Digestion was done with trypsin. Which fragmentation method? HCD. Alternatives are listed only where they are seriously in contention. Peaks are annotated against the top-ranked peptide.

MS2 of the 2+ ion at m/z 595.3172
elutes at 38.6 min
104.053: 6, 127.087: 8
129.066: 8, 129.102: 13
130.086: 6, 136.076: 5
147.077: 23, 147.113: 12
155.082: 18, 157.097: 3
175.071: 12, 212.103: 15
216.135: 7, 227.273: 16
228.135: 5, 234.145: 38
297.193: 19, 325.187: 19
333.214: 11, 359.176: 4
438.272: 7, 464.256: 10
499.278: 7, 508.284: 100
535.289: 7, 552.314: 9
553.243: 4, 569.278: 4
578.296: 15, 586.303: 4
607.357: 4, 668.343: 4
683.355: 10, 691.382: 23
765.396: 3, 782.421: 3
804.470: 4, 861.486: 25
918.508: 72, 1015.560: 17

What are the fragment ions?
y1 +K 147.113
y2 +S 234.145
y3 +V 333.214
y4 +M 464.256
y5 +N 578.296
y6 +L 691.382
y7 +L 804.470
y8 +G 861.486
y9 +G 918.508
y10 +P 1015.560
y10(2+) 508.284
b2 +SS 175.071
y1-18 129.102
y1-17 130.086
y2-18 216.135
y10-18(2+) 499.278
a2 147.077
PG-28 internal 127.087
PG internal 155.082
PGG internal 212.103
LN internal 228.135
PGGL internal 325.187
LNM internal 359.176
PGGLL internal 438.272
PGGLLN internal 552.314
Imm-M 104.053

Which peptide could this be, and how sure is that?
SSPGGLLNMVSK
Match confidence: 99%

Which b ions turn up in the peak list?
b2.

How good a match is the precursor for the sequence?
From the calculated m/z, 595.3159, an error of +2.2 ppm follows.